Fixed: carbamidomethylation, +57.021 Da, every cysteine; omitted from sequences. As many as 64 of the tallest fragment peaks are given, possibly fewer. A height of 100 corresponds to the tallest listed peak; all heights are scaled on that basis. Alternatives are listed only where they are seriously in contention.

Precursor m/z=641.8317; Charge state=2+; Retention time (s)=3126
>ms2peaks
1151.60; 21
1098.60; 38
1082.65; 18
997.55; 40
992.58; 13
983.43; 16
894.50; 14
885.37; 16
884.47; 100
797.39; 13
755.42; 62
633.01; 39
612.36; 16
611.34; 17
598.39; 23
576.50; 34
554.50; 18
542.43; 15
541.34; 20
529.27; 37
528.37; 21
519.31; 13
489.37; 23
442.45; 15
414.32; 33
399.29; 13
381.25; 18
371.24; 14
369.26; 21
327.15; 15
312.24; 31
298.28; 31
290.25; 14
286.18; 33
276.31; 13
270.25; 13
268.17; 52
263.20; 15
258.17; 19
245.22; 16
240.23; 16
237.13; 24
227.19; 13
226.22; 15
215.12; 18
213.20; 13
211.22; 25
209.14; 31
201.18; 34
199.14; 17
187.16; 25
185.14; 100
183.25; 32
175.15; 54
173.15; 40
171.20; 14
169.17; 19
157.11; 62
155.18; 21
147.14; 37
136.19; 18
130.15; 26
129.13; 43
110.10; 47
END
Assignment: SPTIELLCGHR
Estimated confidence: 0.99
Modifications: only the fixed ones; Explained intensity: 48%; Order taken from the database: none
Explained peaks:
ion	m/z
y1	175.15
y2	312.24
y3	369.26
y4	529.27
y6	755.42
y7	884.47
y8	997.55
y9	1098.60
y10^2	598.39
b2	185.14
b3	286.18
b4	399.29
b5	528.37
b3-H2O	268.17
b4-H2O	381.25
a2	157.11
a3	258.17
a4	371.24
prec-H2O^2	633.01
Imm-H	110.10
y7 13C	885.37

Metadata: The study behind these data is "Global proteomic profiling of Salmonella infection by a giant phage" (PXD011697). Sample details: organism: Salmonella enterica serovar Typhimurium; material: cells; medium: M9CA medium with glucose. For digestion, trypsin was used. Tandem mass spectra were obtained on Orbitrap Fusion Lumos. Expect fragment mass errors of up to 0.5 m/z.